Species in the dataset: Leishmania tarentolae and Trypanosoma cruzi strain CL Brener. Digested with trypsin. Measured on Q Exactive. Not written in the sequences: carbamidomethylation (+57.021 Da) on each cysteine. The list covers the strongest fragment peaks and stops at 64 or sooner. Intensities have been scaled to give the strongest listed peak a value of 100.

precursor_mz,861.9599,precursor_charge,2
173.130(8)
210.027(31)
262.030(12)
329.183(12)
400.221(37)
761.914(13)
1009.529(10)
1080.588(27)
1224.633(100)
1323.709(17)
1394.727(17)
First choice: TVQAVGSATYSAQVGKR [0.90]
Monoisotopic mass: 1721.9060 Da
Share of listed intensity explained: 85%
Cleavages seen: 6 of 16
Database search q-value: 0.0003
Measured neutral mass: 1721.905 Da
Order not shown by the fragments: T1-V2, G6-S7, T9-R17
Fragment matches: 173.130 a2, 329.183 b3, 400.221 b4, 761.914 y15++, 1009.529 y9, 1080.588 y10, 1224.633 y12, 1323.709 y13, 1394.727 y14